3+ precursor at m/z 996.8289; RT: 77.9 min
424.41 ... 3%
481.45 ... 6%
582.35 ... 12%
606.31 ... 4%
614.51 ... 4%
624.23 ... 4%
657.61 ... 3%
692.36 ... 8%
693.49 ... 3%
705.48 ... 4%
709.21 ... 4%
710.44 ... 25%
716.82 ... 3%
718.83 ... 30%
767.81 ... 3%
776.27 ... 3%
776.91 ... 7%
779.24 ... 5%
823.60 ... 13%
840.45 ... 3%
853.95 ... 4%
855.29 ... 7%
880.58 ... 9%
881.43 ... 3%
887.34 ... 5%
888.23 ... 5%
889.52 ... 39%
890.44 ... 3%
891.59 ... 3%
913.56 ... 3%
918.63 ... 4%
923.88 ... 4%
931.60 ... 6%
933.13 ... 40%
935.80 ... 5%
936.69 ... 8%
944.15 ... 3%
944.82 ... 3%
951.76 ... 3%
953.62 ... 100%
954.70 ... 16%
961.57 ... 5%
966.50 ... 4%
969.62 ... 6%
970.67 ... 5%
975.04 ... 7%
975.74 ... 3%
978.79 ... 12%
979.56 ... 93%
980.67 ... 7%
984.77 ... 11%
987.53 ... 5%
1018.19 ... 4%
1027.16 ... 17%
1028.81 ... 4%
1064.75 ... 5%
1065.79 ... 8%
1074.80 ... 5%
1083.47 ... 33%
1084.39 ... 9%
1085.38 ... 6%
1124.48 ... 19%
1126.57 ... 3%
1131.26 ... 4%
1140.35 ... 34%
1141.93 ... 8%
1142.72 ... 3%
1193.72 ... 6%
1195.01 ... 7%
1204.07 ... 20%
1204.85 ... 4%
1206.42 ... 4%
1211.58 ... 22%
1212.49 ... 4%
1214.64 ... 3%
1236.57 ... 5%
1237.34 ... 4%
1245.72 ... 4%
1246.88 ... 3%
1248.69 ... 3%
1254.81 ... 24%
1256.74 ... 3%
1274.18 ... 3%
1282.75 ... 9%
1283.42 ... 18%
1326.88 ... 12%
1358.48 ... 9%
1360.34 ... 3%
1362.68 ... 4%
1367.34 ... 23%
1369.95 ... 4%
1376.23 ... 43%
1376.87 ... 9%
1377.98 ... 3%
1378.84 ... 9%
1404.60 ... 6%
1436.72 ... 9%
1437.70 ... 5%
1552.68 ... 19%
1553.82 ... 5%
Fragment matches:
y6 582.35
y7-18 692.36
y7-18+i 693.49
y7 710.44
y14^2 718.83
y8 823.60
b16^2 853.95
b17-18^2 or y17-18^2 880.58
y17^2 or b17^2 889.52
y18^2 933.13
y9 936.69
b18^2 953.62
b19^2 1027.16
y10 or b20^2 1083.47
b10 1124.48
b21^2 1140.35
b22^2 1204.07
y11 or b11 1211.58
b23^2 1254.81
y12 1282.75
b24^2 1283.42
b25^2 1326.88
b26-18^2 1367.34
b26^2 1376.23
y14 1436.72
b14 1552.68
b14+i 1553.82
Peptide: GLTMLDHEQVSPEDPGAQFLIQTGSVGR[Label:13C(6)] [0.99]
Modifications: a heavy SILAC label on R28
Molecular formula: C122[13C]6H204N36O44S
Mass error: -3.5 ppm
Explained intensity: 57%
Backbone bonds with an ion: 12 of 27
From protein: SUMO-activating enzyme subunit 1 (Sae1, Q9R1T2)
Residues: 66-93
Organism: Mus musculus

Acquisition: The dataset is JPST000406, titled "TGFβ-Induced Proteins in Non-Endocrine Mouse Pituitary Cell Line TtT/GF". Sample species: Mus musculus. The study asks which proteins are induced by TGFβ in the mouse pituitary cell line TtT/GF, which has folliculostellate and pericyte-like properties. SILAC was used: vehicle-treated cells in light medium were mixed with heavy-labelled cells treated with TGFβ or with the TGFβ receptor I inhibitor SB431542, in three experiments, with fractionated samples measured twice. Experimental condition: strain: TtT/GF; material: cultured cells; silac mix: vehicle (light) and TGFβ (heavy); fraction: fraction 3. Digestion enzyme: trypsin. The instrument used was LTQ Orbitrap. Low-resolution MS/MS; allow 0.5 m/z on fragment masses.